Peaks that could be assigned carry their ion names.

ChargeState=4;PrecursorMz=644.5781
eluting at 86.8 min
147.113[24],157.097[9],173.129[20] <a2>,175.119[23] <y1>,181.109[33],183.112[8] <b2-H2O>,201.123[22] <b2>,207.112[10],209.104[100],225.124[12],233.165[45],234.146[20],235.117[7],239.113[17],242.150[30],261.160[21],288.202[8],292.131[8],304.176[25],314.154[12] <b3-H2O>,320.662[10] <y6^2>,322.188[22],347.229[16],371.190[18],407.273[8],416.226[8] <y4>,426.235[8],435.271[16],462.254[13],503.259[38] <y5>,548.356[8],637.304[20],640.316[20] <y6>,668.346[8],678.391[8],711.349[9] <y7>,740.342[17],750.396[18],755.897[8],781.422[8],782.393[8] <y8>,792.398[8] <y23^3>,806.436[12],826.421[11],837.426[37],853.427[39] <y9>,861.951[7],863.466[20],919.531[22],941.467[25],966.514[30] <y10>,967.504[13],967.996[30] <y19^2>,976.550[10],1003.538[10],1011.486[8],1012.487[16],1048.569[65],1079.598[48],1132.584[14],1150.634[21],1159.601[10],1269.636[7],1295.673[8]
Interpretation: VTMATHPDGFRLEGPLAAAHSSGPR, probability 0.90
Modified residues: none
Chemical formula: C111H175N35O34S
Theoretical neutral mass: 2574.2761 Da
Cleavages seen: 10 of 24
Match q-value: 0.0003
Observed mass: 2574.283 Da
Residues the ladder does not order: V1-T2, M3-H6, P7-P15, S22-P24
Probable second peptide in the scan: HALIIYDDLSK [z=2] - y1 at 147.113; b2 at 209.104; y2 at 234.146; b3 at 322.188; y3 at 347.229; b4 at 435.271; y4 at 462.254; b5 at 548.356; y6 at 740.342; b8 at 941.467; y9 at 1079.598; y10 at 1150.634

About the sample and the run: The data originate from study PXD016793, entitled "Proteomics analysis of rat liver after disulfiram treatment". This sample is of Rattus norvegicus origin. The sample was digested using trypsin. Spectra from Q Exactive, fragmentation method HCD.